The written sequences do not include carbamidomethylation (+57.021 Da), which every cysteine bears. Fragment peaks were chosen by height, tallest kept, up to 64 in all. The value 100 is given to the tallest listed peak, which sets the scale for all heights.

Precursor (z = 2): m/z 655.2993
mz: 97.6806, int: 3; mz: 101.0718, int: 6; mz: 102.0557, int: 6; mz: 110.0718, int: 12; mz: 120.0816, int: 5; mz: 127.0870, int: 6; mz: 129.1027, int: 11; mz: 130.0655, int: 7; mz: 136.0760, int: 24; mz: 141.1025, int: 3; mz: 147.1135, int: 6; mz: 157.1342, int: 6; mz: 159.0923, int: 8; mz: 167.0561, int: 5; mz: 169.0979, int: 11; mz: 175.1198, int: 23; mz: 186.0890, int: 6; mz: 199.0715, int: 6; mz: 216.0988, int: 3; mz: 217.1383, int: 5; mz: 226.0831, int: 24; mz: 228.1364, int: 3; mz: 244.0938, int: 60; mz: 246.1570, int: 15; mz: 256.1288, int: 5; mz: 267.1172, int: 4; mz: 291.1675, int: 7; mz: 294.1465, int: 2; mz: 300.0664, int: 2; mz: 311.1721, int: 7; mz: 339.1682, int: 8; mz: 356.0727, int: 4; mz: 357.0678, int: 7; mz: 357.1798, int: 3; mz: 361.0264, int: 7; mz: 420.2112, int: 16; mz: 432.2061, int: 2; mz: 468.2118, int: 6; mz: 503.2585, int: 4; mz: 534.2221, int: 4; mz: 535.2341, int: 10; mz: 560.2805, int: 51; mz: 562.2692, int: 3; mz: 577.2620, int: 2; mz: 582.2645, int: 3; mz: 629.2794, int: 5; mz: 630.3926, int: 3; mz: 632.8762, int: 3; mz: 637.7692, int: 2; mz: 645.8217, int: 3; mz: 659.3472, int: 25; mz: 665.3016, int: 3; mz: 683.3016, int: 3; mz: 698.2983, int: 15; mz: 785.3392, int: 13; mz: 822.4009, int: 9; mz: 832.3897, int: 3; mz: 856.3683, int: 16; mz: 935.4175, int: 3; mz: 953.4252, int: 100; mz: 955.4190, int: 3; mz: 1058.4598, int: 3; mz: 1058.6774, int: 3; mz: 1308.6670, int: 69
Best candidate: ENLPASYN(deam)EGSK
Reliability: 99%
Elemental formula: C55H84N14O23; Monoisotopic mass: 1308.5834 Da; Error: +0.5 ppm; Intensity explained: 51%; Bonds covered: 9 of 11; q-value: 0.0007
Ions assigned: 102.06 a1, 129.10 y1-H2O, 136.08 imm. Y, 141.10 int. PA-CO, 147.11 y1, 169.10 int. PA, 216.10 a2, 226.08 b2-H2O, 228.14 int. NL, 244.09 b2, 256.13 int. PAS, 291.17 y3, 339.17 b3-H2O, 357.18 b3, 420.21 y4, 468.21 y9-H2O^2+, 534.22 int. PASYN(deam), 535.23 y5, 582.26 y11-NH3^2+, 698.30 y6, 785.34 y7, 856.37 y8, 935.42 y9-H2O, 953.43 y9, 1058.46 b10-H2O

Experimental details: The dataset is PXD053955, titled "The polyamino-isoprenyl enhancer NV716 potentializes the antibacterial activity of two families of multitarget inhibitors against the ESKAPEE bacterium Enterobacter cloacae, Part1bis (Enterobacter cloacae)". The sample was sourced from Enterobacter cloacae. Experimental condition: strain: ATCC 23355; material: cell lysate; extract: streptavidin enrichment of click-labelled proteins. Digestion enzyme: trypsin. Data were collected on Q Exactive Plus. Where isotope peaks gave a fragment's charge, it was converted to its singly charged m/z.